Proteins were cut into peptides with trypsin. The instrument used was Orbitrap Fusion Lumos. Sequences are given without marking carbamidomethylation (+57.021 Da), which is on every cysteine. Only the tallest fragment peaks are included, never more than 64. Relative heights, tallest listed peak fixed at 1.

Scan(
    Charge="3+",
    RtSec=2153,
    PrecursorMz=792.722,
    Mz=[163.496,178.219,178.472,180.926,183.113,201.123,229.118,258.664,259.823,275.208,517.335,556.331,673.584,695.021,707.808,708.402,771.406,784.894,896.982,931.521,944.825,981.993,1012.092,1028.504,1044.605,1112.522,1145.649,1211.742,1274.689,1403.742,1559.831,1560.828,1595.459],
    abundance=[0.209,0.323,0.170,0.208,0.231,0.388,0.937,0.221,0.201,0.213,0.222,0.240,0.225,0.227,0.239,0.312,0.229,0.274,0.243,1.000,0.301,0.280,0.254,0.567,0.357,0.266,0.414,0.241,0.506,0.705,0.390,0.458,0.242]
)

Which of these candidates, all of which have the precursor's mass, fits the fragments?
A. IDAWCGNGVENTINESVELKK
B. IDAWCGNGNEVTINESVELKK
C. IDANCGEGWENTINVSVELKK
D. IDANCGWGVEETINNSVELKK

Which one? D, IDANCGWGVEETINNSVELKK. Matched b and y ions per candidate: 6 for A, 4 for B, 5 for C and 10 for D.

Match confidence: 99%
What each peak is:
201.123  a2
229.118  b2
275.208  y2
517.335  y4
771.406  y14-H2O²⁺
931.521  y8
981.993  y17²⁺
1044.605  y9
1145.649  y10
1274.689  y11
1403.742  y12
1559.831  y14
1560.828  y14+i